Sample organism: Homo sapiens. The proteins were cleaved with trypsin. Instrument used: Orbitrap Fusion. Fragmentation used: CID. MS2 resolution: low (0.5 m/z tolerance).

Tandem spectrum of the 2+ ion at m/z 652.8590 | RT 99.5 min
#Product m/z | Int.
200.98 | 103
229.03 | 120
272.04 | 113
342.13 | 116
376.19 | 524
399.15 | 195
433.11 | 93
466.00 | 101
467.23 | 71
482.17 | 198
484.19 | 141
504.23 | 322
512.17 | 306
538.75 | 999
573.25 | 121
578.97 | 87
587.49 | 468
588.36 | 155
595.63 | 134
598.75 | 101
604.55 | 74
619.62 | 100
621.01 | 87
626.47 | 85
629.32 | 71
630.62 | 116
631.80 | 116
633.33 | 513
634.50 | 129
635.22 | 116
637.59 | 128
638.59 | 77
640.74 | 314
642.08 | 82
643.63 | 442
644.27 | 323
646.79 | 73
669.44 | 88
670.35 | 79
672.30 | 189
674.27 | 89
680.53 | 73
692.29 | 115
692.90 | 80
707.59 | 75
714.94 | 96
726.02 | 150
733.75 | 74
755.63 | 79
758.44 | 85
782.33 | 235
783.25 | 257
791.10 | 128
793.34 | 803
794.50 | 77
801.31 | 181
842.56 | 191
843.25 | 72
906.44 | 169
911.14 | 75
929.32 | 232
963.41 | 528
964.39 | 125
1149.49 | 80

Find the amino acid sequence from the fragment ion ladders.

The neutral mass is 1303.703 Da for the 2+ precursor at m/z 652.8590.

Stepping through the y ions from the C-terminus, beginning from water plus a proton (19.018):
y1 376.19: +357.17 = K(+229.16)
y2 504.23: +128.04 = Q
y3 633.33: +129.10 = E
y4 793.34: +160.01 = C(+57.02)
y5 906.44: +113.10 = L/I
y6 963.41: +56.97 = G
Remainder from the last y ion to MH+: 341.30 = a gap that this step does not resolve

Reading from the N-terminal end, the b series starts at a proton (1.007):
b2 229.03: +228.02 = a gap that could be D + L/I, or E + V, or M + P, or N + N
b3 342.13: +113.10 = L/I
b4 399.15: +57.02 = G
b5 512.17: +113.02 = L/I
b6 672.30: +160.13 = C(+57.02)
b7 801.31: +129.01 = E
b8 929.32: +128.01 = Q
From the final b ion to the whole peptide (MH+ minus water): 357.38 = K(+229.16)

These steps get as far as <gap 228.02>LGLC(cam)EQK(tmt), leaving the gaps open. Mass does not tell L from I, so L stands for either.

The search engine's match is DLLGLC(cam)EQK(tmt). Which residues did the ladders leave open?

DL accounts for the 228.02 gap (calc. 228.111).
Calculated mass 1303.701 Da; observed 1303.703 Da.

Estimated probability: 99%
Peak labels:
- 200.98: a2
- 229.03: b2
- 342.13: b3
- 376.19: y1
- 399.15: b4
- 482.17: y6^2
- 504.23: y2
- 512.17: b5
- 538.75: y7^2
- 633.33: y3
- 634.50: y3 M+1
- 643.63: precursor-H2O^2
- 672.30: b6
- 783.25: b7-H2O
- 793.34: y4
- 794.50: y4 M+1
- 801.31: b7
- 906.44: y5
- 929.32: b8
- 963.41: y6
- 964.39: y6 M+1